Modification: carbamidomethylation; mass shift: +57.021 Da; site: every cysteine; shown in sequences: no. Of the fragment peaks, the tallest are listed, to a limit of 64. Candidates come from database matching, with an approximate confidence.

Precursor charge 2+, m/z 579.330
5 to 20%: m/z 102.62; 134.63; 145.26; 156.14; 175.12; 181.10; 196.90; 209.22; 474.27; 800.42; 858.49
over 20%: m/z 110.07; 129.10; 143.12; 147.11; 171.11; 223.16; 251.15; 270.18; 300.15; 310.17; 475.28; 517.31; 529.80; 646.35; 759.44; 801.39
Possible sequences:
#1 VAEVLEGKGAGK (0.99)
Chemical formula: C50H88N14O17
Calculated mass: 1156.6452 Da
Cleavages seen: 7 of 11
Protein's organism: Homo sapiens
Marked peaks: 129.10 [y1-18] | 171.11 [b2] | 300.15 [b3] | 759.44 [y8] | 147.11 [y1] | 143.12 [a2] | 646.35 [y7] | 517.31 [y6] | 529.80 [y11^2] | 858.49 [y9]

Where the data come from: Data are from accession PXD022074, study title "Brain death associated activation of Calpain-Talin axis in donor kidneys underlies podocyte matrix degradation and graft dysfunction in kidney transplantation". The sample was sourced from Homo sapiens. Sample conditions: run type: fraction series; material: kidney cortex biopsy, pooled; fraction: gel slice 14. Enzyme used for proteolysis: trypsin. The instrument used was Q Exactive HF.